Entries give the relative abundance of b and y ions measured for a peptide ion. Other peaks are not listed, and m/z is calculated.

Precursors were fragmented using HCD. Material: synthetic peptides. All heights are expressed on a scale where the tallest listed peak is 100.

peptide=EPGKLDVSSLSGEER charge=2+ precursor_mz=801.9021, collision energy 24
175.12 7 y1
304.16 15 y2
412.22 12 b4
525.30 14 b5
577.26 18 y5
660.34 16 y12(2+)
688.85 60 y13(2+)
690.34 4 y6
737.38 100 y14(2+)
739.40 19 b7
777.37 13 y7
864.41 48 y8
963.47 36 y9
1078.50 56 y10
1191.59 45 y11

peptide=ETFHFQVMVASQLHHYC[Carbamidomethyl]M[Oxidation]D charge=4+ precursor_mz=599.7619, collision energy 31
134.04 10 y1
281.08 41 y2
395.68 7 b6(2+)
441.11 38 y3
445.21 4 b7(2+)
515.22 9 b4
603.74 43 y9(2+)
639.26 96 y10(2+)
662.29 42 b5
688.79 100 y11(2+)
741.23 24 y5
754.31 63 y12(2+)
790.35 35 b6
803.84 12 y13(2+)
878.29 32 y6
889.42 25 b7
991.38 22 y7
1020.46 6 b8
1119.43 4 y8
1206.47 18 y9
1277.50 13 y10

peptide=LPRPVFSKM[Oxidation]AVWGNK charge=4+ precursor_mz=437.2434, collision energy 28
131.08 2 y2(2+)
147.11 32 y1
211.14 6 b2
232.65 1 b4(2+)
252.63 1 y4(2+)
261.16 4 y2
282.19 1 b5(2+)
318.18 10 y3
355.72 2 b6(2+)
367.25 2 b3
381.88 2 b10(3+)
460.58 2 y12(3+)
464.30 14 b4
504.26 28 y4
512.61 4 y13(3+)
518.77 6 y9(2+)
544.96 100 y14(3+)
563.37 8 b5
572.32 11 b10(2+)
592.30 3 y10(2+)
674.36 8 y6
690.36 2 y12(2+)
821.40 4 y7
925.56 1 b8

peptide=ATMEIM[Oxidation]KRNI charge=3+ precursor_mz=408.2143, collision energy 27
132.10 6 y1
173.09 19 b2
339.19 3 y5(2+)
395.73 18 y6(2+)
402.25 8 y3
460.26 31 y7(2+)
525.78 100 y8(2+)
530.34 13 y4
576.30 50 y9(2+)
677.38 18 y5
790.46 16 y6
919.50 15 y7

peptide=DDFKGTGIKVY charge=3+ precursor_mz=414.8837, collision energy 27
182.08 84 y1
231.06 55 b2
261.67 10 y4(2+)
281.15 33 y2
290.18 7 y5(2+)
340.70 3 y6(2+)
378.13 4 b3
409.24 100 y3
433.26 48 y8(2+)
506.79 91 y9(2+)
531.28 7 b10(2+)
563.25 7 b5
564.31 25 y10(2+)
579.35 48 y5
664.29 4 b6
680.40 5 y6
721.32 5 b7
737.42 54 y7
834.40 4 b8
865.51 5 y8